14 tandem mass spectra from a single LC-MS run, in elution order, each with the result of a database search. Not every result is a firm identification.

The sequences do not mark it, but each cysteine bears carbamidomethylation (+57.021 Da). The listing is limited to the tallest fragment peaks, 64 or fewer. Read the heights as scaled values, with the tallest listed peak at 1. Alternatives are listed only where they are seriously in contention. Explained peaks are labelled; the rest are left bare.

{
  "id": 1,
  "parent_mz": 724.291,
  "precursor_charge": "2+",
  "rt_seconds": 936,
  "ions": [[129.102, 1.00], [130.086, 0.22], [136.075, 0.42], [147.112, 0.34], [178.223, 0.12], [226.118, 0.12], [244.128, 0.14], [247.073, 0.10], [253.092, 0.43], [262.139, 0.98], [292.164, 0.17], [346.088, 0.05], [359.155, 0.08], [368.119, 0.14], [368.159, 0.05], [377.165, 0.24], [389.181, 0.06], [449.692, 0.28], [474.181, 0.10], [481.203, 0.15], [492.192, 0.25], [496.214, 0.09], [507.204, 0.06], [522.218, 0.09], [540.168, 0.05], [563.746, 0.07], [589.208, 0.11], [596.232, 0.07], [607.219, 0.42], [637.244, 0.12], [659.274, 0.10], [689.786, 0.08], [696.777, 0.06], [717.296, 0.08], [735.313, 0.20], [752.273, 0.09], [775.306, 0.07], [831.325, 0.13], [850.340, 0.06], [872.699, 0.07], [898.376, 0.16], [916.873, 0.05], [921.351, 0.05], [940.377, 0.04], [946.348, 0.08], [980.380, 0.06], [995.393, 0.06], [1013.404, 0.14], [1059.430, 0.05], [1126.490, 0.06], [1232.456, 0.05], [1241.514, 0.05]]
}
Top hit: not identified

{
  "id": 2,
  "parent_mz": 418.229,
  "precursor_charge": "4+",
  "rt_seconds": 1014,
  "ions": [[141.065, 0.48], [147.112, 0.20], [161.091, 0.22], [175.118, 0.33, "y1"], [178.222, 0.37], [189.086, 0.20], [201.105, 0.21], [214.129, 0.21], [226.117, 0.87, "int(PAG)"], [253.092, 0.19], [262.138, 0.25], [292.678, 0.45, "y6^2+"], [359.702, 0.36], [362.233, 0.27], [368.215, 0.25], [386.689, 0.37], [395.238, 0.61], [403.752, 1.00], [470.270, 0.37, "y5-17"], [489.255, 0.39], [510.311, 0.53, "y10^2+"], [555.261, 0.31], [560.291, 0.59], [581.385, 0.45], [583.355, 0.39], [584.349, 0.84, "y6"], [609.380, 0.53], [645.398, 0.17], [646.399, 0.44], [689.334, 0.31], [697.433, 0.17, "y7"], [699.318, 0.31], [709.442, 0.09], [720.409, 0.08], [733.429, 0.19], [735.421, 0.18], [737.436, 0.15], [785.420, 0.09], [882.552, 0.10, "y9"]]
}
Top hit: ADPMVHHGKLPAGIAR
Probability: 90%
Intensity explained: 27% | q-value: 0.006 | From protein: Monoacylglycerol lipase (MSMEG_0220, A0QNZ7) | Organism: Mycolicibacterium smegmatis

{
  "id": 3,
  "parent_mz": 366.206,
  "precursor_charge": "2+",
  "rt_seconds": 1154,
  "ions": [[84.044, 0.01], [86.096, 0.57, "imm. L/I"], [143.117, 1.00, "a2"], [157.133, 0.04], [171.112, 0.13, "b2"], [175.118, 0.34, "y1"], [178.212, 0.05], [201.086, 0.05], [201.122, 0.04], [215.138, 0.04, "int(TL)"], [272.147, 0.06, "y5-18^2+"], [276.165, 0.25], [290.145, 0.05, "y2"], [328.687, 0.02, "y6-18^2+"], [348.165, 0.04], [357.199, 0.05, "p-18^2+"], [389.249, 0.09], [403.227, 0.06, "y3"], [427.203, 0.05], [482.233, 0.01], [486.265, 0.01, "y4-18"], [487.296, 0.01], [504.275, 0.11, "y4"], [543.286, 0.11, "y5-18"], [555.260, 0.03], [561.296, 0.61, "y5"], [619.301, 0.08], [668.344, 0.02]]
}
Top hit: GLGTLDR
Probability: 85%
Not ruled out: anything else (15%)
Intensity explained: 80% | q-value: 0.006 | From protein: Phosphoesterase PA-phosphatase related protein (MSMEI_0618, I7G3N2) | Organism: Mycolicibacterium smegmatis

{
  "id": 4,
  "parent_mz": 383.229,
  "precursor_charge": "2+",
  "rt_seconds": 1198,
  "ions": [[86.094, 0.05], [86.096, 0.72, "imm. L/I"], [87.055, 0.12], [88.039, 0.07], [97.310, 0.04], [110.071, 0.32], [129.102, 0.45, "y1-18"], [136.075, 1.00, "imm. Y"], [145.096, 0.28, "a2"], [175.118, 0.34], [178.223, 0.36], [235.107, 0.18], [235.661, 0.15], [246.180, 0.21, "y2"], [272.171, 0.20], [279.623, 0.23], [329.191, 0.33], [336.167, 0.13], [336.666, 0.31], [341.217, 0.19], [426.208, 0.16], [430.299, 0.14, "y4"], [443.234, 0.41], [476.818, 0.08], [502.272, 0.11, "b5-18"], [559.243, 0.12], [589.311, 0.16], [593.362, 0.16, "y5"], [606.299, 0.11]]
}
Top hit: ATYAIVK
Probability: 60%
Not ruled out: anything else (40%)

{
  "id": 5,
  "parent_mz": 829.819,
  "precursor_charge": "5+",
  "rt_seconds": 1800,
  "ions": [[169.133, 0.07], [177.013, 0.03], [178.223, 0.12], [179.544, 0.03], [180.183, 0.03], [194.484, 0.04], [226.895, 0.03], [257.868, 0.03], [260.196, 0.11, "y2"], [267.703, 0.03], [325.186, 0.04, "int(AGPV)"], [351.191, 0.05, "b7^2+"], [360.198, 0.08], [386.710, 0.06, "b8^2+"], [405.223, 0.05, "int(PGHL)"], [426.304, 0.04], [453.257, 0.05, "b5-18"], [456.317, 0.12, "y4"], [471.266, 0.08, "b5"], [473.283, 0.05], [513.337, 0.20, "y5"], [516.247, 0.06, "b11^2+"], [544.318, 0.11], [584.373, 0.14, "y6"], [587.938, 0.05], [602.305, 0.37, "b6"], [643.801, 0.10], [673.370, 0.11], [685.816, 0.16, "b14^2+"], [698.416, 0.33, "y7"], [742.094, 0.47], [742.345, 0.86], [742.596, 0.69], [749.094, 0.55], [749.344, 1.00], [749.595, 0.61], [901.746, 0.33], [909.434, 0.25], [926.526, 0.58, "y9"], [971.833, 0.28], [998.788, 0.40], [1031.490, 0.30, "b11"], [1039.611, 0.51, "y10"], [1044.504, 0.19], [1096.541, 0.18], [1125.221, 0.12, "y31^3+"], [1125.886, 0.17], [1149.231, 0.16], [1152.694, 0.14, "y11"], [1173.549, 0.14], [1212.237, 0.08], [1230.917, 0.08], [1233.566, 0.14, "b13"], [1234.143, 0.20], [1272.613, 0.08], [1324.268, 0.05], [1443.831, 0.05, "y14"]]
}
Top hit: RVAGSMVASGDMAHATHPNYPERHEPGHLIEVNAGPVLK
Probability: 90%
Intensity explained: 32% | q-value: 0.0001 | From protein: Probable M18 family aminopeptidase 2 (apeB, I7FLC6) | Organism: Mycolicibacterium smegmatis
Likely also present: KVVVTKDETTIVEGAGDAEAIQGR, charge 3, m/z 829.44; its peaks: 360.198 (y3) | 426.304 (b4) | 473.283 (y4) | 544.318 (y5) | 1044.504 (y11) | 1173.549 (y12) | 1272.613 (y13)

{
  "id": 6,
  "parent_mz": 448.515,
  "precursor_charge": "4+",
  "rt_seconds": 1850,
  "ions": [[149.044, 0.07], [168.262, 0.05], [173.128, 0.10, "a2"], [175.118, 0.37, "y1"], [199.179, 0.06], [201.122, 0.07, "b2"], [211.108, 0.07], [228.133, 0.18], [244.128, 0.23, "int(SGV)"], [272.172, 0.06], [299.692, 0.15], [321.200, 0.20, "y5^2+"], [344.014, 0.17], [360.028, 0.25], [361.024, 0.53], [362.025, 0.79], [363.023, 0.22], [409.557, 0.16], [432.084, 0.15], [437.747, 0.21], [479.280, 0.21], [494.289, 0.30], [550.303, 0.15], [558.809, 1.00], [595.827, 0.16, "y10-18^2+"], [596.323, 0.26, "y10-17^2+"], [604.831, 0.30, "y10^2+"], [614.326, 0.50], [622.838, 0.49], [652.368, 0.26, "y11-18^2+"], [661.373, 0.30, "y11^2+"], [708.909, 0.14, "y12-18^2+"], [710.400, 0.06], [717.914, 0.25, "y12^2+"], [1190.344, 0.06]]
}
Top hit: ISGVLINLQPDRGPRR
Probability: 90%
Intensity explained: 31% | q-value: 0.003 | From protein: ATP-dependent RNA helicase DeaD (deaD, A0R2A4) | Organism: Mycolicibacterium smegmatis

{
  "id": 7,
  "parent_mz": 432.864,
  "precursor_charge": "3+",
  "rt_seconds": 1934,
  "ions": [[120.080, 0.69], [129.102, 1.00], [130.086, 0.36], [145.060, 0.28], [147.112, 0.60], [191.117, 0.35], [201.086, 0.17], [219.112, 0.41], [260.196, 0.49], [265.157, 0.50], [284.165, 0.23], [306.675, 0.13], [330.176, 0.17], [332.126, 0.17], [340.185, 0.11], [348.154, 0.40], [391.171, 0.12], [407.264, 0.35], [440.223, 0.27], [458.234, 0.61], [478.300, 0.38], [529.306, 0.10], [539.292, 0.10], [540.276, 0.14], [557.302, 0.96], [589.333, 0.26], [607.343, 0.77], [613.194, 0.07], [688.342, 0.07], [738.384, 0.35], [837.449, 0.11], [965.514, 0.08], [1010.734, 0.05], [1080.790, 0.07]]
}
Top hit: not identified
Seems to contain ions of: SGGKQVMEAFLK, charge 3, m/z 432.23; its peaks: 145.060 (b2) | 147.112 (y1) | 260.196 (y2) | 330.176 (b4) | 407.264 (y3) | 458.234 (b5) | 478.300 (y4) | 557.302 (b6) | 607.343 (y5) | 688.342 (b7) | 738.384 (y6) | 837.449 (y7) | 965.514 (y8)

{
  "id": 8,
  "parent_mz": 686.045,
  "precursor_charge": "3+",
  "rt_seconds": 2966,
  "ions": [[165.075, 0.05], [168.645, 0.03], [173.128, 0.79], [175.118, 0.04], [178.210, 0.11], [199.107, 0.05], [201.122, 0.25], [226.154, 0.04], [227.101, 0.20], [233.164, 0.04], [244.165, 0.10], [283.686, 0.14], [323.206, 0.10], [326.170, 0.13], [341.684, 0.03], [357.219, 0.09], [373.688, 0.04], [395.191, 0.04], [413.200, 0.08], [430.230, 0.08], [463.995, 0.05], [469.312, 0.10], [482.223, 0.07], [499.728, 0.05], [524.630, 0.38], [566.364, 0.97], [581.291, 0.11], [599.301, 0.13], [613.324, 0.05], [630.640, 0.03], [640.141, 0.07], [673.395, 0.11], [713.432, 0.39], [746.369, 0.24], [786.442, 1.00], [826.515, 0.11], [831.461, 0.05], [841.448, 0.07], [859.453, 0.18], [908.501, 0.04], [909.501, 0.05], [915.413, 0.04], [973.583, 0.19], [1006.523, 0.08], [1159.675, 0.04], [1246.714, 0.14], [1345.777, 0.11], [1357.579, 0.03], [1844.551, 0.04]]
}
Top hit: not identified

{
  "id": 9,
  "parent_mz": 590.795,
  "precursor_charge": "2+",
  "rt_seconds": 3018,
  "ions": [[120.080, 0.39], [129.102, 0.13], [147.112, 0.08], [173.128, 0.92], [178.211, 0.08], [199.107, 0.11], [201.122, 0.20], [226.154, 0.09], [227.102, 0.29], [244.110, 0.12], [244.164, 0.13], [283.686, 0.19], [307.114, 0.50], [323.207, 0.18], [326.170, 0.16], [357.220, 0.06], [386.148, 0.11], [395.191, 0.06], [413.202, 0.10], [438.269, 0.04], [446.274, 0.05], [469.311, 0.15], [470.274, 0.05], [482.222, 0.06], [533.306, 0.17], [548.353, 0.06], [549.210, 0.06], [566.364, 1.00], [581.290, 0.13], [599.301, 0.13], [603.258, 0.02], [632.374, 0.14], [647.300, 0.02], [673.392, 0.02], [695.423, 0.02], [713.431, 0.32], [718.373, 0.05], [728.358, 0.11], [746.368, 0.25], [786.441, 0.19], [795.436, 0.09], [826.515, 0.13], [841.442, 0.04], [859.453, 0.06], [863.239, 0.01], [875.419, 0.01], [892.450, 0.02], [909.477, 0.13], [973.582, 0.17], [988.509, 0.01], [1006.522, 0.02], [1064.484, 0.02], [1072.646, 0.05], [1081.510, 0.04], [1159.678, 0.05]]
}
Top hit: no reliable match

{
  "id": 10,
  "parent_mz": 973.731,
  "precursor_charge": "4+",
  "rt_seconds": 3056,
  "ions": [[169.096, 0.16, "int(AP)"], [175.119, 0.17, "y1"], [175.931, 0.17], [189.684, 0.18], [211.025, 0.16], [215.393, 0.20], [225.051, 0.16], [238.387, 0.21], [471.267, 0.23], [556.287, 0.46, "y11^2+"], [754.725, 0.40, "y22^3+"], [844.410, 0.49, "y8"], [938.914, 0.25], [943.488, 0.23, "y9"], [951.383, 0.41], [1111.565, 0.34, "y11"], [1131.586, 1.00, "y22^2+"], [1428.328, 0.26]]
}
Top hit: SGGYTASSGITFSQGGTAPPAERIDTTGLPAVGDDATIPR
Probability: 60%
Not ruled out: anything else (40%)

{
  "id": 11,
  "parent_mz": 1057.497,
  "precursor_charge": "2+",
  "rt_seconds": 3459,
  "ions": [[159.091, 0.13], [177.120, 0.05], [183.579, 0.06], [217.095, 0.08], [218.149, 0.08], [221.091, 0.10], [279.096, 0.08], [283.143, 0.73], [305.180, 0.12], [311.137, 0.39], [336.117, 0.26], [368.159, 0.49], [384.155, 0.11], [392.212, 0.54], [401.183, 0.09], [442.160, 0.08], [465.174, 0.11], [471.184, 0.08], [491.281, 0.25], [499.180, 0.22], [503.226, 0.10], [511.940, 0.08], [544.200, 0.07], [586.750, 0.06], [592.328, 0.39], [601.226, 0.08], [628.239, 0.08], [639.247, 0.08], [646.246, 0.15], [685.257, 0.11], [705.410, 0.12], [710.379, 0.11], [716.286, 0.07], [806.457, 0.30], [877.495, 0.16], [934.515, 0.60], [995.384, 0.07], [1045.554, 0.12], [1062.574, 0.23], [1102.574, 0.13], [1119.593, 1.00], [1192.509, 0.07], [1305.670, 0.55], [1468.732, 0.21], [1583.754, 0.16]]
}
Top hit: unassigned

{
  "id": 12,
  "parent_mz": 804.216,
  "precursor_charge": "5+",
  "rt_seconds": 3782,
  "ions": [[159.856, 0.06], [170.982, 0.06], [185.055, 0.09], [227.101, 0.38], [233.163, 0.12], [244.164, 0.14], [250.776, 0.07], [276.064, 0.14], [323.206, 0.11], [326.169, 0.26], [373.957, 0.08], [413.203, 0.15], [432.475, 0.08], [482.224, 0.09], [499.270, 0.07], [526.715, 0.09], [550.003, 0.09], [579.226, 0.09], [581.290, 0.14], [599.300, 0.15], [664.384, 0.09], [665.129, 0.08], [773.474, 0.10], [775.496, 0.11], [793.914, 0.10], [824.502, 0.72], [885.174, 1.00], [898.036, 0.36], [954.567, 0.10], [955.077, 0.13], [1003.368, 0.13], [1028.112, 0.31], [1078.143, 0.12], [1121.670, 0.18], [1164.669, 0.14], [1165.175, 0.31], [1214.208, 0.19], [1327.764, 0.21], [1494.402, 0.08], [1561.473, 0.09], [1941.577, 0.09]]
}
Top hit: none found

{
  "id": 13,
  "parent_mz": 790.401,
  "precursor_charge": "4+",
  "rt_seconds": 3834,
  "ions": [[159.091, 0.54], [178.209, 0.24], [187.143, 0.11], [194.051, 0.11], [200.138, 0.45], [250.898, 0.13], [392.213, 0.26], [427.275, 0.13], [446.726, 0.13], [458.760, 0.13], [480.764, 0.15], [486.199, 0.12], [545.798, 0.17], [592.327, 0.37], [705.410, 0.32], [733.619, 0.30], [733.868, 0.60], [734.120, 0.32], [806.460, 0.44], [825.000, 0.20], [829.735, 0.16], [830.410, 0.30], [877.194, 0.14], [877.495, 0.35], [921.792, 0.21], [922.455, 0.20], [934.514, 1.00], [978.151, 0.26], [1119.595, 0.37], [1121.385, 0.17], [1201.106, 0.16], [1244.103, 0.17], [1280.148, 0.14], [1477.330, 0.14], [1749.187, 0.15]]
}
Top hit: no confident match

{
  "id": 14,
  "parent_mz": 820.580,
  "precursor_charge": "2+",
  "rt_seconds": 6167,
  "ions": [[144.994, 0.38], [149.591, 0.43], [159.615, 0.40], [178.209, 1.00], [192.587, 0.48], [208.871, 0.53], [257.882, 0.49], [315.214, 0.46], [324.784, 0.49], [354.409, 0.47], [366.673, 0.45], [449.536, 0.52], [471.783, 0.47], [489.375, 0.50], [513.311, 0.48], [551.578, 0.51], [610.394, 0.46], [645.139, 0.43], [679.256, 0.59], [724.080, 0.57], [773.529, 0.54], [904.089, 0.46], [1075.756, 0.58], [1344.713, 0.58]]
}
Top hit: none found

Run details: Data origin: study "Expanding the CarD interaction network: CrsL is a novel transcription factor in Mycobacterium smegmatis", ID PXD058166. The origin of the sample is Mycolicibacterium smegmatis. Experimental condition: material: cells; genotype: ApeB-FLAG; treatment: anhydrotetracycline induction; dose: 10 ng/mL anhydrotetracycline; time: stationary phase (24 h); medium: Middlebrook 7H9 with 0.2% glycerol and 0.05% Tween 80; extract: anti-FLAG immunoprecipitation eluate. Digest: trypsin. Instrument = Orbitrap Fusion Lumos; fragmentation = HCD.